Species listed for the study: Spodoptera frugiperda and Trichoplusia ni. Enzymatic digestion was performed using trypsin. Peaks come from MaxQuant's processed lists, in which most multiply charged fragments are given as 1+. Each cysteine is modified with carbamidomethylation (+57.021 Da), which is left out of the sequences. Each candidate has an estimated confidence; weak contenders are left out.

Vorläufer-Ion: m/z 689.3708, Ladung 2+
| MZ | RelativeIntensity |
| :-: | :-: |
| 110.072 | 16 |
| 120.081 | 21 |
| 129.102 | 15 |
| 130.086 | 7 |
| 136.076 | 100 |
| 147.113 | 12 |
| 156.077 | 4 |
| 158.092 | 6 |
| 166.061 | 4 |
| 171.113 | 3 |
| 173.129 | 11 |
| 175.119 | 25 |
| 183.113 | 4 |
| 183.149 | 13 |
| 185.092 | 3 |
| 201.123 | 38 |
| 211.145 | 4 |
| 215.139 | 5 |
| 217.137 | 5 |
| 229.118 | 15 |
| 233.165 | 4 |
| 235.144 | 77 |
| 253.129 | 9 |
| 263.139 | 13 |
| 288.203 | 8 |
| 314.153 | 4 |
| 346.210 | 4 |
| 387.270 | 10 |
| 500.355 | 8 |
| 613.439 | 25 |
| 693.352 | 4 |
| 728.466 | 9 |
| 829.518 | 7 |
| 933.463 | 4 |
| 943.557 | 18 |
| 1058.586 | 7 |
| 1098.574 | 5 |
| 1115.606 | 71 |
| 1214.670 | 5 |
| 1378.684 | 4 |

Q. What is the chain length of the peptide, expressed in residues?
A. 12 residues.

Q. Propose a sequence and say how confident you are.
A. YVGDNTDLIVLR
ID confidence: almost certain, 99%

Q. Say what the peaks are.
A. immonium Y = 136.076, a2 = 235.144, y10 = 1115.606, int(DL-CO) = 201.123, y5 = 613.439, y1 = 175.119, y8 = 943.557, int(DL) = 229.118, b2 = 263.139, y3 = 387.270, y6 = 728.466, y4 = 500.355, y2 = 288.203, y7 = 829.518, y9 = 1058.586, y1-NH3 = 158.092, y10-NH3 = 1098.574, y11 = 1214.670

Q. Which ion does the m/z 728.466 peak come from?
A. At m/z 728.466: y6, corresponding to the last 6 residues (DLIVLR), charge 1+.

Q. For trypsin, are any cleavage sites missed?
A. No missed sites.

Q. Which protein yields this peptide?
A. Adenylosuccinate lyase (LOC118264822, A0A9R0EGT9, Spodoptera frugiperda), residues 119 to 130; number of other genes with the same peptide: 1.

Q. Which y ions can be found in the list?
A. y1, y2, y3, y4, y5, y6, y7, y8, y9, y10 and y11.